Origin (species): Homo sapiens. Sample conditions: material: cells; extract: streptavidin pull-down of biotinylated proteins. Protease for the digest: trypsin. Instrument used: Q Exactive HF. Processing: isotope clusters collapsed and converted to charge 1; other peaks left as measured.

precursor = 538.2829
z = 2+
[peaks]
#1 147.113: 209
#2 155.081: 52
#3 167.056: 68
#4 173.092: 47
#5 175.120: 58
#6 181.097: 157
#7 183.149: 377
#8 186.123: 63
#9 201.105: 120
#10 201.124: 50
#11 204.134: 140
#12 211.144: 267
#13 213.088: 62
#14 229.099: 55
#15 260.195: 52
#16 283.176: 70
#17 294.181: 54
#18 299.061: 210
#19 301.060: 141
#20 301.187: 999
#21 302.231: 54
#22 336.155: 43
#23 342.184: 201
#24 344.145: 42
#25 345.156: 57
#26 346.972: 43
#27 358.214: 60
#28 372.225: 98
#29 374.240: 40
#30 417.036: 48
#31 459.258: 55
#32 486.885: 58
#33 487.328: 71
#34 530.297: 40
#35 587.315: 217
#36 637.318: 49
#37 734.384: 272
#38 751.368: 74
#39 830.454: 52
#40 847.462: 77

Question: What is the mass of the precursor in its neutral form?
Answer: 1074.551 Da, from (m/z − 1.00728) × 2.

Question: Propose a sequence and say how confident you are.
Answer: MPLFGASAPGK (99%)

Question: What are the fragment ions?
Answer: 147.113: y1 | 155.081: internal PG | 183.149: internal PL-28 | 186.123: y2-18 | 201.105: a2 | 204.134: y2 | 211.144: internal PL | 229.099: b2 | 283.176: y3-18 | 301.187: y3 | 342.184: b3 | 358.214: internal PLF | 372.225: y4 | 459.258: y5 | 530.297: y6 | 587.315: y7 | 734.384: y8 | 847.462: y9